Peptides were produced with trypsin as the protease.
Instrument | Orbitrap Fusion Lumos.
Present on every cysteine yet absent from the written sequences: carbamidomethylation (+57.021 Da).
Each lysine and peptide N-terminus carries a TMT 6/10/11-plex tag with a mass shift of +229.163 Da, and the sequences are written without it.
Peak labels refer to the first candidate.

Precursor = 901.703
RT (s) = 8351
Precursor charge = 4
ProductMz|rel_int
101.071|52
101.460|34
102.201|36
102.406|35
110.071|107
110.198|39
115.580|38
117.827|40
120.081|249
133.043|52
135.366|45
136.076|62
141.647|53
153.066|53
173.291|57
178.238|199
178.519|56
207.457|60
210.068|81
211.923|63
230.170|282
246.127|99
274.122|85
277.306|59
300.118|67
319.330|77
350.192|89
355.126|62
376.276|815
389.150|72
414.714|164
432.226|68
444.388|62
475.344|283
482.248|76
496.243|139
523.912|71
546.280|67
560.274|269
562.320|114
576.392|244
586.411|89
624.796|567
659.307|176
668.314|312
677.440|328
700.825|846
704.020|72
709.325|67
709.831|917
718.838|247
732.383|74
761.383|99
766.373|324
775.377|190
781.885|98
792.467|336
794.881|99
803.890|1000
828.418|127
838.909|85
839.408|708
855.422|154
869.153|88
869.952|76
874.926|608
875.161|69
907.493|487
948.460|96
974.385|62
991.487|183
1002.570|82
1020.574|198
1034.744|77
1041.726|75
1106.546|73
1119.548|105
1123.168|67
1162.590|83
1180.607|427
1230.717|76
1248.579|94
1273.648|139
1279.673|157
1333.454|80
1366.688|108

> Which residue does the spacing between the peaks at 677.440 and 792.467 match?
The distance between the peaks is 115.027, which fits the residue mass of aspartate (D), 115.027.

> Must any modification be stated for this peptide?
No modification to report.

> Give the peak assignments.
803.890 = b12++ | 709.831 = b10-H2O++ | 376.276 = y1+ | 839.408 = b13++ | 874.926 = b14++ | 624.796 = b8++ | 907.493 = y6+ | 1180.607 = y8+ | 792.467 = y5+ | 677.440 = y4+ | 766.373 = b11-H2O++ | 668.314 = b9++ | 475.344 = y2+ | 230.170 = cleaved tag | 560.274 = b7++ | 120.081 = imm(F) | 718.838 = b10++ | 576.392 = y3+ | 1020.574 = y7+ | 775.377 = b11++ | 991.487 = b6+ | 659.307 = b9-H2O++ | 414.714 = b5++ | 1279.673 = y9+ | 496.243 = b6++ | 828.418 = b5+ | 562.320 = b3+ | 110.071 = imm(H) | 1119.548 = b7+ | 246.127 = internal CL-CO | 761.383 = y25++++ | 794.881 = b12-H2O++ | 948.460 = b15++ | 1248.579 = b8+ | 350.192 = b4++ | 274.122 = internal CL | 1162.590 = y8-H2O+ | 1002.570 = y7-H2O+ | 1106.546 = y27+++ | 389.150 = internal CLD | 136.076 = imm(Y) | 101.071 = imm(Q) | 133.043 = imm(C(cam))

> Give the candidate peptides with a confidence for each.
GQFHEYQESTIGAAFLTQSVCLDDTTVK, secure